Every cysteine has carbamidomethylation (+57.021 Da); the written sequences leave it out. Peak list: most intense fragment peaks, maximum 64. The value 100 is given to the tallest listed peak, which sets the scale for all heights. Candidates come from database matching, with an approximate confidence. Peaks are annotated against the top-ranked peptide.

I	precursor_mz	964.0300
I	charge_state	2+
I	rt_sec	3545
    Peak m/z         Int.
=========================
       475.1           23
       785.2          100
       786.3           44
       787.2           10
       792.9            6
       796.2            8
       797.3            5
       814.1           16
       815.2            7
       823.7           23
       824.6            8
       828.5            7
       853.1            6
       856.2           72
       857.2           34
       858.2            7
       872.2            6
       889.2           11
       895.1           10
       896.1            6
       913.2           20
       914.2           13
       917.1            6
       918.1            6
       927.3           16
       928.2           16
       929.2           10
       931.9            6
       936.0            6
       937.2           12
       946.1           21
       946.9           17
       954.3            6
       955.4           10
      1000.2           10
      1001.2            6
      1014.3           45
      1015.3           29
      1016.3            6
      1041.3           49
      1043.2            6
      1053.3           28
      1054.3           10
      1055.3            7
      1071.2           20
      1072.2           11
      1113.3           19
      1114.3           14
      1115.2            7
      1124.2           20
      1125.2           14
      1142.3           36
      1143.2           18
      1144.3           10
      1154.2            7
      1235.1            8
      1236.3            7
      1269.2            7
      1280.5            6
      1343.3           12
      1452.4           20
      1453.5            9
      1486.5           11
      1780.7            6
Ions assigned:
mz,ion
785.2,y7
856.2,y8
1014.3,y10
786.3,y7 M+1
1142.3,b13
857.2,y8 M+1
1015.3,y10 M+1
1053.3,b12-H2O
475.1,y4
1071.2,b12
1452.4,b16
913.2,b10
1113.3,y11
1143.2,b13 M+1
927.3,y9
814.1,b9
1114.3,y11 M+1
914.2,b10 M+1
1072.2,b12 M+1
1000.2,b11
895.1,b10-H2O
1054.3,b12-H2O M+1
1453.5,b16 M+1
796.2,b9-H2O
815.2,b9 M+1
896.1,b10-H2O M+1
792.9,y16²⁺
1001.2,b11 M+1
1780.7,b19
Candidate sequences:
1) ASLAVGSDIVSAAPNVSLQK [firm]
Mods: none
Formula: C83H143N23O29
Observed mass: 1926.045 Da
Specificity: one end was not made by the enzyme
Stretches of unproven order: A1-A4, V5-I9, P14-V16, S17-Q19

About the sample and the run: Cleaved with trypsin. Fragmented by CID. The fragment scans are low resolution (about ±0.5 m/z).